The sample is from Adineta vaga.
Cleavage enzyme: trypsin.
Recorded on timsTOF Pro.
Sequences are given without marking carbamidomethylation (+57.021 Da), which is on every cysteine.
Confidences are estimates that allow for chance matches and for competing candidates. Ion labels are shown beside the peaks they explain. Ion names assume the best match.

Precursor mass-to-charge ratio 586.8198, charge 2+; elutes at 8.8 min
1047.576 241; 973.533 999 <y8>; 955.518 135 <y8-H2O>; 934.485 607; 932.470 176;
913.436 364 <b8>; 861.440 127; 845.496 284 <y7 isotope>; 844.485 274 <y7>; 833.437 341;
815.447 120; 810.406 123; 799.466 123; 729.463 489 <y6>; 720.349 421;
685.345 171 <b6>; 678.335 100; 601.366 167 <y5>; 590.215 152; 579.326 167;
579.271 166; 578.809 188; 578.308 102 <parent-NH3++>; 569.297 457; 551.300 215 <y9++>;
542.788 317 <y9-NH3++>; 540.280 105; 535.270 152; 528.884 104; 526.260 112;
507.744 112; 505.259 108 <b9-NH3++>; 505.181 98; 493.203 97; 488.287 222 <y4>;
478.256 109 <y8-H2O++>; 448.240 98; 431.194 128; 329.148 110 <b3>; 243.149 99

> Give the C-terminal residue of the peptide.
K, lysine.

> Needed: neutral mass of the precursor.
The neutral mass is 1171.625 Da, from (m/z − 1.00728) × 2.

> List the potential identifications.
1) AQEDKINNLK	confident

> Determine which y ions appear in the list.
y4, y5, y6, y7, y8 and y9.

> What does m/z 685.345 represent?
The peak at m/z 685.345 belongs to b6, i.e. the first 6 residues (AQEDKI), charge 1+.

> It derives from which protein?
Spectrin alpha chain (EDS130_LOCUS7387, A0A813WB21, Adineta ricciae), residues 1347 to 1356 (shared; other genes: 8).

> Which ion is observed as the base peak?
The ion y8 gives the peak at m/z 973.533; it corresponds to the last 8 residues (EDKINNLK), charge 1+.